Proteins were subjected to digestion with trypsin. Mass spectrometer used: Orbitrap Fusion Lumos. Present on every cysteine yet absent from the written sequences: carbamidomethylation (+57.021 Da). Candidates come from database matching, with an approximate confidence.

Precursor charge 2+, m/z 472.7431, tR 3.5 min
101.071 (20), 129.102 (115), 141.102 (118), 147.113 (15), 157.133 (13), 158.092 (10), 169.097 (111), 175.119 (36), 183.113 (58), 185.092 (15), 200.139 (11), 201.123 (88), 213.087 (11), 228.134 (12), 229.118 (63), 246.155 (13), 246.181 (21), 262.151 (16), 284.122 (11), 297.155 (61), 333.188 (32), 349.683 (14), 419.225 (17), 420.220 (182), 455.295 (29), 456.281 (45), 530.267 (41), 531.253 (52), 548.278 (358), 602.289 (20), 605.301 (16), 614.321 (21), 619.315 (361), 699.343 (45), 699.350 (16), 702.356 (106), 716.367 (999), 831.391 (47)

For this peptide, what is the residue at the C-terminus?
Arginine, R.

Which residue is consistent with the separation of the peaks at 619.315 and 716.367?
The match is proline (P): gap 97.052, residue mass 97.053.

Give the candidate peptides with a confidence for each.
{"LDPAQSASR": "almost certain"}

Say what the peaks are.
175.12 y1 | 262.15 y2 | 333.19 y3 | 420.22 y4 | 548.28 y5 | 619.32 y6 | 716.37 y7 | 831.39 y8 | 229.12 b2 | 158.09 y1-NH3 | 530.27 y5-H2O | 531.25 y5-NH3 | 602.29 y6-NH3 | 699.34 y7-NH3 | 349.68 y7-H2O++ | 201.12 a2 | 141.10 int PA-CO | 169.10 int PA | 185.09 int DP-CO | 213.09 int DP | 284.12 int DPA | 297.16 int PAQ | 101.07 Q immonium